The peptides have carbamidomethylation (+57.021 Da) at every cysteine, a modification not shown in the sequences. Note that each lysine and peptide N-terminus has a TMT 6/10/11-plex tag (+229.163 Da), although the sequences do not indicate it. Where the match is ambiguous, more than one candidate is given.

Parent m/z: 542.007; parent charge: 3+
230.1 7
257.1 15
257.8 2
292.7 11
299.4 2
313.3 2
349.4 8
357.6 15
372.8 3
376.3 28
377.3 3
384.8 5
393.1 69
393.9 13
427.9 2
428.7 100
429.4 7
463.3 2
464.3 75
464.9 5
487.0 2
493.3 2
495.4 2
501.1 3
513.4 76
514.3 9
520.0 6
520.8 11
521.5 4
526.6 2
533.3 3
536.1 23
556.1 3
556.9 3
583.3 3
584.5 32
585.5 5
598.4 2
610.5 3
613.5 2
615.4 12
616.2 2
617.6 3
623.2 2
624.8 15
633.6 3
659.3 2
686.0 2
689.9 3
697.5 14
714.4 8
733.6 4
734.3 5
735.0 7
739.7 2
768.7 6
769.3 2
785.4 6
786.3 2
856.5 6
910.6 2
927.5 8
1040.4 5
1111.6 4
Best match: LAVASVTEILK and a sodium ion in place of a proton (+21.982 Da), position not fixed by the fragments (55%)
Peak identities: 376.3 -> y(1), 520.8 -> y(7)++, 1111.6 -> y(8), 513.4 -> b(3), 257.1 -> b(3)++, 624.8 -> b(10)++, 495.4 -> b(3)-H2O, 292.7 -> b(4)++ or y(3)-H2O++, 584.5 -> b(4) or y(3)-H2O, 536.1 -> parent-H2O+++, 377.3 -> y(1) 13C, 514.3 -> b(3) 13C

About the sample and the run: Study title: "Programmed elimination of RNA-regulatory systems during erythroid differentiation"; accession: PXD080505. The study's record names Homo sapiens and Mus musculus. Conditions of this sample: material: sorted blood reticulocytes; method: TMT multiplexed, SPS-MS3 with FAIMS; fraction: BPRP fraction 11. Enzymatic digestion was performed using trypsin. Ion dissociation was performed by CID. The fragment scans are low resolution (about ±0.5 m/z).